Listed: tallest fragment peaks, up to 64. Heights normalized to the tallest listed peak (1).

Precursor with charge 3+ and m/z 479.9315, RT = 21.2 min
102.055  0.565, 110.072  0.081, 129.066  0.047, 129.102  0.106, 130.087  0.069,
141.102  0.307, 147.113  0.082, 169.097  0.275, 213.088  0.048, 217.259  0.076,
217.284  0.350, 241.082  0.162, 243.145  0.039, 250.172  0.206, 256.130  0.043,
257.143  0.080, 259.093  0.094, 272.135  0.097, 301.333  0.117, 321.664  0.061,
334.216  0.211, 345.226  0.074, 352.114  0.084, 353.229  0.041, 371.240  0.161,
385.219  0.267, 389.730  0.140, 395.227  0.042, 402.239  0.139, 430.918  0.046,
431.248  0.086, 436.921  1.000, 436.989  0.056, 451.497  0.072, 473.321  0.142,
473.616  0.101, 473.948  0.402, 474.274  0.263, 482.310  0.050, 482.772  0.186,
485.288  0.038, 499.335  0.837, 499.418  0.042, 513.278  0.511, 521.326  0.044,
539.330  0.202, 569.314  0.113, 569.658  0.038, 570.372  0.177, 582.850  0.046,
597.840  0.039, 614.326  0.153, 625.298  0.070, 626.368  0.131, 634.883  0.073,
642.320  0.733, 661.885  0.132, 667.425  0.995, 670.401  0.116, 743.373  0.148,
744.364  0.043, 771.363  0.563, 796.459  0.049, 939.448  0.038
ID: RDLQEEPAPVRK, probability 0.99
Theoretical neutral mass: 1436.7736 Da | Mass error: -0.6 ppm | Share of listed intensity explained: 60% | Bond coverage: 8 of 11 | Protein match: Leucine-rich PPR motif-containing protein, mitochondrial (Lrpprc, Q6PB66) | Location: 66-77 | Organism: Mus musculus | Observed mass: 1436.773 Da | Order not shown by the fragments: R1-D2, P9-R11
Assigned peaks:
y1	147.113
y4	499.335
y4^2+	250.172
y5	570.372
y6	667.425
y6^2+	334.216
b2	272.135
b3	385.219
b4	513.278
b4^2+	257.143
b5	642.320
b5^2+	321.664
b6	771.363
b8	939.448
y1-H2O	129.102
y1-NH3	130.087
y4-NH3	482.310
y7-H2O^2+	389.730
b5-NH3	625.298
a5	614.326
a6	743.373
int PA-CO	141.102
int PA	169.097
int EE-H2O	241.082
int EE	259.093
int PVR	353.229
imm E	102.055

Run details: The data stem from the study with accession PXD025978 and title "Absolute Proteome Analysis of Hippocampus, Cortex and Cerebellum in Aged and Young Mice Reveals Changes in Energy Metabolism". Organism(s): Mus musculus. Cleaved with trypsin. Fragmentation: HCD; instrument: Q Exactive HF.